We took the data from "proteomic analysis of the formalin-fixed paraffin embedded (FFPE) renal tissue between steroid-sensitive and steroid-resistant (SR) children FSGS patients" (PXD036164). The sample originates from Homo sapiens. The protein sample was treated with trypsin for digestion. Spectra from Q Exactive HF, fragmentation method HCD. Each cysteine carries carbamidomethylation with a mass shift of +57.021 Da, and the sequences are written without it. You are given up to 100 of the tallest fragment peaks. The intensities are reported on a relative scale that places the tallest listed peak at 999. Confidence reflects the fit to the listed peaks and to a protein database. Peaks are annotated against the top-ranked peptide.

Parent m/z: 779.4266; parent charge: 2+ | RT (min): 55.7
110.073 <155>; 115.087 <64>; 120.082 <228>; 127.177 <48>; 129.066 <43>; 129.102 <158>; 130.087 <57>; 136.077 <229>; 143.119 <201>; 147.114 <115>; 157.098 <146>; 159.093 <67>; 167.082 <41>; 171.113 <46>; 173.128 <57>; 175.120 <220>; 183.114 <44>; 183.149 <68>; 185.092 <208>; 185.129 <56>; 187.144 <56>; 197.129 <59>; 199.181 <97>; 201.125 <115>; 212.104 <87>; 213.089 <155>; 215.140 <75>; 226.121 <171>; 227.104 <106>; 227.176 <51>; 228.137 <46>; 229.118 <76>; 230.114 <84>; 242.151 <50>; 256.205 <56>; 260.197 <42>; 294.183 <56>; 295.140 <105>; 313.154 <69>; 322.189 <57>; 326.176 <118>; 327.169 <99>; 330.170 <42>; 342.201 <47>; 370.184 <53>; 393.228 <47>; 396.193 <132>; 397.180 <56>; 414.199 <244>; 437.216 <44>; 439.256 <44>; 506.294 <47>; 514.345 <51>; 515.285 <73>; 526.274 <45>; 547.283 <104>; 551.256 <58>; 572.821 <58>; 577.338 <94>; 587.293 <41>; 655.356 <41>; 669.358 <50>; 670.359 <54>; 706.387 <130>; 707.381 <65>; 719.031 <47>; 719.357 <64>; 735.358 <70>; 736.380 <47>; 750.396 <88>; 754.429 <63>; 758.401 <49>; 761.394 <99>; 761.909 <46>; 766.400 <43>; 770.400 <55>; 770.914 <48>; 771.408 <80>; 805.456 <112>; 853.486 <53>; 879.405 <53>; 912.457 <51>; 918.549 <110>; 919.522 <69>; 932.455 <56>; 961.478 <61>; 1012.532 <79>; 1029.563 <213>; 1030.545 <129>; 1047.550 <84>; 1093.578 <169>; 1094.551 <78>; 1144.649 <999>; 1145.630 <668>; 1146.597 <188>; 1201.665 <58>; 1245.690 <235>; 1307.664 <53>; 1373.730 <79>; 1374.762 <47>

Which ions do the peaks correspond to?
175.120 [y1+], 322.189 [y2+], 393.228 [y3+], 577.338 [y5+], 706.387 [y6+], 805.456 [y7+], 918.549 [y8+], 1144.649 [y10+], 572.821 [y10++], 1245.690 [y11+], 1373.730 [y12+], 185.092 [b2+], 313.154 [b3+], 414.199 [b4+], 1029.563 [y9-H2O+], 1030.545 [y9-NH3+], 515.285 [y9-H2O++], 167.082 [b2-H2O+], 295.140 [b3-H2O+], 396.193 [b4-H2O+], 735.358 [b7-H2O+], 157.098 [a2+], 770.400 [precursor-H2O++], 770.914 [precursor-NH3++], 327.169 [internal PQT], 342.201 [internal ELV], 439.256 [internal PELV], 120.082 [imm(F)]

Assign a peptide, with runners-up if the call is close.
SPQTPELVEALAFR
Estimated confidence: very strong